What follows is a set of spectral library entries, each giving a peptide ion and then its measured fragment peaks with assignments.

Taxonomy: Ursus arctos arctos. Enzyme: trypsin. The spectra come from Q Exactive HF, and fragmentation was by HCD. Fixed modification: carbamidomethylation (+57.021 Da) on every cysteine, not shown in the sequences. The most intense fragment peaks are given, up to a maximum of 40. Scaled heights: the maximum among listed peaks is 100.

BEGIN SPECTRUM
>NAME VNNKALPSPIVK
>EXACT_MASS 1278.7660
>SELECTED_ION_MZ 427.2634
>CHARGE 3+
m/z, интенсивность, отнесение
102.0556, 16, 
120.0812, 54, 
129.1026, 100, y1-H2O+
130.0655, 19, 
130.0865, 37, y1-NH3+
136.0759, 76, 
147.1130, 62, y1+
157.0970, 14, 
157.1337, 23, 
169.1337, 23, 
175.1194, 18, 
183.1133, 23, 
185.0920, 16, 
200.1396, 14, 
201.1237, 38, 
211.1443, 21, 
218.1503, 40, 
231.0966, 28, 
246.1814, 23, y2+
296.1787, 33, 
306.6953, 19, 
310.2124, 14, internal PIV
311.1832, 28, 
320.7058, 19, y6++
365.2193, 43, 
378.1667, 18, 
395.2295, 20, internal LPSP
456.3182, 47, y4+
494.2554, 16, 
500.2840, 26, 
509.2824, 15, b5-H2O+
527.2951, 29, b5+
543.3522, 18, y5+
550.2903, 14, 
550.7872, 24, 
565.7900, 15, 
595.3088, 71, 
640.4058, 58, y6+
694.3776, 14, 
774.3578, 16, 
END SPECTRUM
Match probability: 0.99

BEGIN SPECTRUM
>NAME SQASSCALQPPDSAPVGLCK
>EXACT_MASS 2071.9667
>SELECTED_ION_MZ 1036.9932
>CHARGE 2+
m/z, интенсивность, отнесение
216.0986, 5, b2+
287.1358, 4, b3+
307.1440, 5, y2+
319.1082, 3, internal SCA
345.1606, 2, internal CAL
406.1398, 3, internal ASSC
432.1973, 2, 
468.2091, 3, internal PPDSA
477.2497, 5, y4+
501.2108, 2, 
519.2256, 2, 
590.2579, 2, 
657.2338, 2, 
664.3350, 4, 
673.3719, 27, y6+
674.2567, 4, b7-H2O+
692.2675, 4, b7+
718.3206, 3, 
744.4131, 3, y7+
787.3430, 4, b8-H2O+
805.3544, 5, b8+
822.3812, 2, 
831.4423, 8, y8+
834.4362, 4, 
915.4051, 3, b9-H2O+
916.3886, 2, b9-NH3+
933.4147, 4, b9+
946.4666, 5, y9+
994.4630, 2, 
1012.4806, 4, 
1043.5220, 7, y10+
1044.5110, 2, 
1122.5648, 6, y11-H2O+
1128.7000, 3, 
1140.5746, 100, y11+
1250.6255, 4, y12-H2O+
1251.6099, 12, y12-NH3+
1268.6294, 2, y12+
1381.7198, 3, y13+
1452.7545, 2, y14+
END SPECTRUM
Match probability: 0.99

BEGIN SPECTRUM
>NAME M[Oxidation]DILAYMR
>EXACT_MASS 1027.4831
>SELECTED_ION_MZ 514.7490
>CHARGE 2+
m/z, интенсивность, отнесение
72.0815, 18, 
74.0608, 13, 
84.0452, 4, 
84.0816, 4, 
86.0971, 41, imm. L/I
101.0716, 5, 
120.0812, 4, 
129.1028, 5, 
136.0760, 8, imm. Y
143.1181, 9, 
147.1131, 4, 
171.1132, 6, 
175.1193, 22, y1+
187.1443, 4, 
191.0851, 5, 
199.0715, 11, b2-CH4SO+
217.0647, 13, 
245.0588, 4, b2-H2O+
263.0701, 40, b2+
266.1504, 4, 
284.1238, 8, 
284.1597, 20, 
289.1325, 9, y2-NH3+
294.1457, 6, 
306.1596, 6, y2+
312.1559, 18, b3-CH4SO+
348.1530, 5, 
358.1447, 3, b3-H2O+
376.1541, 39, b3+
443.2362, 18, 
452.1966, 7, y3-NH3+
469.2232, 21, y3+
482.7489, 4, p-CH4SO++
506.2341, 4, p-NH3++
540.2608, 59, y4+
653.3451, 100, y5+
731.4306, 4, 
766.4295, 26, y6+
881.4544, 10, y7+
891.4412, 13, 
END SPECTRUM
Match probability: 0.99